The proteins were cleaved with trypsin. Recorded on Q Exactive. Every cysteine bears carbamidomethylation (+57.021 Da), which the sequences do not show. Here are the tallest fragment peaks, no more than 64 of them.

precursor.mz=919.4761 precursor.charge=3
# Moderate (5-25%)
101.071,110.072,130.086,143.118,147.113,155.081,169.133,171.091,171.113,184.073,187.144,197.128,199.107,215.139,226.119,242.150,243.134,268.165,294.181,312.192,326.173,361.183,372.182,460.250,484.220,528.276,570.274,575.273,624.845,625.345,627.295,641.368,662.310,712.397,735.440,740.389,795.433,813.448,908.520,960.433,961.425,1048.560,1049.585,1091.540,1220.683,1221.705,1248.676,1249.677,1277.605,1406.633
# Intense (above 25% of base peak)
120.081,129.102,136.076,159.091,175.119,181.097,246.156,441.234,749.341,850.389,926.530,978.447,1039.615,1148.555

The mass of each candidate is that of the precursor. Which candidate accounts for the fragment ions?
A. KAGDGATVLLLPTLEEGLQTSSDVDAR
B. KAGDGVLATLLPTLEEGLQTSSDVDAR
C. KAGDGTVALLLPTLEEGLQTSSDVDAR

Candidate B, KAGDGVLATLLPTLEEGLQTSSDVDAR.

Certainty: 0.90
Peaks accounted for: [(101.071, "imm Q"), (120.081, "b3-H2O++"), (143.118, "int. GL-CO"), (171.113, "int. GL"), (175.119, "y1"), (181.097, "y3++"), (187.144, "int. TL-CO"), (197.128, "int. TL-H2O"), (199.107, "int. PT"), (215.139, "int. TL"), (242.150, "int. LQ"), (243.134, "int. LE"), (246.156, "y2"), (294.181, "int. LPT-H2O"), (312.192, "int. LPT"), (361.183, "y3"), (372.182, "b4"), (441.234, "int. PTLE"), (460.250, "y4"), (528.276, "b6"), (570.274, "int. PTLEE"), (575.273, "y5"), (627.295, "int. PTLEEG"), (641.368, "b7"), (662.310, "y6"), (712.397, "b8"), (749.341, "y7"), (795.433, "b9-H2O"), (813.448, "b9"), (850.389, "y8"), (908.520, "b10-H2O"), (926.530, "b10"), (960.433, "y9-H2O"), (961.425, "y9-NH3"), (978.447, "y9"), (1039.615, "b11"), (1091.540, "y10"), (1148.555, "y11"), (1220.683, "b13-NH3"), (1277.605, "y12"), (1406.633, "y13")]